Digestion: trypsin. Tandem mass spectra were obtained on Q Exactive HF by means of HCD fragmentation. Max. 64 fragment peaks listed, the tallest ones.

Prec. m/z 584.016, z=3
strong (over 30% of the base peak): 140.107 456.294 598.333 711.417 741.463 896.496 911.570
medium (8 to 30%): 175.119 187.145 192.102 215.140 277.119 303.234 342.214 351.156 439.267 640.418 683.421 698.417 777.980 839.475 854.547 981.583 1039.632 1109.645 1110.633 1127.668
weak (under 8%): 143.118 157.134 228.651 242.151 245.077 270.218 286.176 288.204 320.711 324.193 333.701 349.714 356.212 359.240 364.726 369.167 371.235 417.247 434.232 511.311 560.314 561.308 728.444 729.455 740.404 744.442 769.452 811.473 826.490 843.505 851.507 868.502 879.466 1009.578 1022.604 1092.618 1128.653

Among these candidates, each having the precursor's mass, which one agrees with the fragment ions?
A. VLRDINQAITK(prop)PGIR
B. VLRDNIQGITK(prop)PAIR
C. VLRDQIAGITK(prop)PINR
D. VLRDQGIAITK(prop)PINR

The peptide is VLRDNIQGITK(prop)PAIR (B).

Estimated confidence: strong, 90%
Annotation: 175.119 -> y1 | 288.204 -> y2 | 359.240 -> y3 | 456.294 -> y4 | 228.651 -> y4^2 | 640.418 -> y5 | 320.711 -> y5^2 | 741.463 -> y6 | 371.235 -> y6^2 | 854.547 -> y7 | 911.570 -> y8 | 1039.632 -> y9 | 769.452 -> y13^2 | 598.333 -> b5 | 711.417 -> b6 | 356.212 -> b6^2 | 839.475 -> b7 | 896.496 -> b8 | 1009.578 -> b9 | 1110.633 -> b10 | 342.214 -> y3-NH3 | 439.267 -> y4-NH3 | 1022.604 -> y9-NH3 | 511.311 -> y9-H2O^2 | 879.466 -> b8-NH3 | 1092.618 -> b10-H2O | 683.421 -> a6 | 868.502 -> a8 | 981.583 -> a9 | 187.145 -> int IT-CO | 215.140 -> int IT | 242.151 -> int IQ | 286.176 -> int TK(prop)